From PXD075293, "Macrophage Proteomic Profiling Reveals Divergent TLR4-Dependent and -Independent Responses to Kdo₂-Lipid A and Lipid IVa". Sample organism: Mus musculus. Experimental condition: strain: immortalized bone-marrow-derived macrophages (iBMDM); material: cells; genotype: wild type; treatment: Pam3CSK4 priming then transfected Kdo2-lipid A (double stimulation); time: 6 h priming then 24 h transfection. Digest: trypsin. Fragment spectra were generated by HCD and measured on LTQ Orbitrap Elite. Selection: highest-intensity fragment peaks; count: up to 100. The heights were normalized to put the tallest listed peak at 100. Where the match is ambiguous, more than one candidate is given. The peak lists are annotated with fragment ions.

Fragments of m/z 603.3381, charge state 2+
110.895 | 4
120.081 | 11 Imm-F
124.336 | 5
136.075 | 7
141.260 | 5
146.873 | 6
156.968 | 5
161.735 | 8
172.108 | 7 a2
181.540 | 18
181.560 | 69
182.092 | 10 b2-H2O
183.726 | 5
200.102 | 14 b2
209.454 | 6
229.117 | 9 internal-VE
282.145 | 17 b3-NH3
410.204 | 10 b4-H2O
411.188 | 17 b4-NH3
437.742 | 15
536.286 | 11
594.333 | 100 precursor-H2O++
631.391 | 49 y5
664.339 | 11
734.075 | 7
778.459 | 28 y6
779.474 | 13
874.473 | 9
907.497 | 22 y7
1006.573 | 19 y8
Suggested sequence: QAVEFPFLVR (confidence 90%)
Mods: none
Chemical formula: C58H88N14O14
Theoretical neutral mass: 1204.6604 Da
Error: +1.0 ppm
Backbone bonds with an ion: 4 of 9
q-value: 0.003
From protein: cAMP-dependent protein kinase catalytic subunit beta (Prkacb, P68181)
Protein positions: 97-106
Neutral mass: 1204.662 Da
Cleavage: one end was not made by the enzyme
Residues whose order the peaks leave open: Q1-A2, P6-R10